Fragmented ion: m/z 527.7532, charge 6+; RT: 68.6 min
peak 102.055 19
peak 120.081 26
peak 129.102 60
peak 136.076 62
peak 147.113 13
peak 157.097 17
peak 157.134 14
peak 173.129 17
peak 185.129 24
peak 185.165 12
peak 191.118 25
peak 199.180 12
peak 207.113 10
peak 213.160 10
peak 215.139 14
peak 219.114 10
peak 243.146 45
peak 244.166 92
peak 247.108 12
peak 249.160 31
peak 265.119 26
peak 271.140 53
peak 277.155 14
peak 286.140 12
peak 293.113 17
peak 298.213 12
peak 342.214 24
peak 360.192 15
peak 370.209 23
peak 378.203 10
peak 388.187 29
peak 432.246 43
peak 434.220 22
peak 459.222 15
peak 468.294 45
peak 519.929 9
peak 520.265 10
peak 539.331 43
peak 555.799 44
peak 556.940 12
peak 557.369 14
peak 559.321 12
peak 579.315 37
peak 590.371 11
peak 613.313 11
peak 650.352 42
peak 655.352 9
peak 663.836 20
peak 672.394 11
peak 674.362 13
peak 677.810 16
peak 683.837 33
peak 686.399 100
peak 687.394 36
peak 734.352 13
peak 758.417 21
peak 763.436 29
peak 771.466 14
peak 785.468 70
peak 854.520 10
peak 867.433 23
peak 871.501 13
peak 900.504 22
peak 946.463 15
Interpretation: LYKYDYNSGEELESYKGHFGPIHC[+57.0215]VR, probability 0.60
Neutral mass: 3160.476 Da
Identified fragments:
136.076	Imm-Y
249.160	a2
120.081	Imm-F
434.220	y3
102.055	Imm-E
277.155	b2
286.140	y4^2
520.265	y13^3+i
519.929	y13^3
Probable co-eluting peptide: EYLAFPTSK (2+), giving y1 147.113, b2 293.113, y4 432.246, y5 579.315, y6 650.352, y7 763.436

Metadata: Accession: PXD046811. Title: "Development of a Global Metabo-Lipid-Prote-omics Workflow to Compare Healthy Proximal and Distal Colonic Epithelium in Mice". Biological source: Mus musculus. Experimental condition: genotype: wild type; health: healthy. Proteolytic enzyme: trypsin. How were the spectra acquired? On Q Exactive HF-X, using HCD.